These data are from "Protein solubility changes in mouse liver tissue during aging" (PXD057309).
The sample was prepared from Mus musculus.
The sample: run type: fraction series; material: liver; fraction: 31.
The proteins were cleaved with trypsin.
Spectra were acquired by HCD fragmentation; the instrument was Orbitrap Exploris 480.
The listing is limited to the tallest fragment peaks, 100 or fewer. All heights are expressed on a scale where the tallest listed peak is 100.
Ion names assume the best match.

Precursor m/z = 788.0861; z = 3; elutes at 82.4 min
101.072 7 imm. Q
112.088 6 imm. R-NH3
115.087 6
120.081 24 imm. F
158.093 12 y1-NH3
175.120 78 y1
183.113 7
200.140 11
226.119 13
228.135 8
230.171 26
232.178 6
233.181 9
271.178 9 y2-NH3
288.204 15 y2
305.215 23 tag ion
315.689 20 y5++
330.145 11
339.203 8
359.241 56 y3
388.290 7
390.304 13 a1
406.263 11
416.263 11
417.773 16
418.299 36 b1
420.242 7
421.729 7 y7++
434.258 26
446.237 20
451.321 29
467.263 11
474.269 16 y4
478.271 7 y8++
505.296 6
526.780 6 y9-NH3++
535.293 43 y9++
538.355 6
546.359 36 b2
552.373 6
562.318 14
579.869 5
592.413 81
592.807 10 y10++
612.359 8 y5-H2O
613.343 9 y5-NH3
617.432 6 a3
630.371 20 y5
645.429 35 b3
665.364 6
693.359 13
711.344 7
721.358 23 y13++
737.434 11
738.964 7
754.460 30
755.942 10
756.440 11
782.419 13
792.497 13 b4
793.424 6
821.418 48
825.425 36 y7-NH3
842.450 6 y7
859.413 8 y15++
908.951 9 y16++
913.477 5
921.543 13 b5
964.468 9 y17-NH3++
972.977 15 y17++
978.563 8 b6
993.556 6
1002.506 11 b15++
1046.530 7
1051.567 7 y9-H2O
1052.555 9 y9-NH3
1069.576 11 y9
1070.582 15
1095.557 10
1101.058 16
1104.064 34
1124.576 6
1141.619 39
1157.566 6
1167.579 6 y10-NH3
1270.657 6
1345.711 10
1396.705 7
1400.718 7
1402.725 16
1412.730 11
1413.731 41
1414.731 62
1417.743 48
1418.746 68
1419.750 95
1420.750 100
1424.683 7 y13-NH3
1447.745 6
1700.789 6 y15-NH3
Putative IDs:
1. [TMTpro]-IQVFEGAEDNLPDRDALR - 0.99
PTMs: a TMTpro tag on the N-terminus
Theoretical neutral mass: 2361.2249 Da
Precursor error: +4.9 ppm
Explained intensity: 38%
From protein: Glycerate kinase (Glyctk, A0A0R4J1H2)
Observed mass: 2361.236 Da
Residues the ladder does not order: A7-E8, P12-D13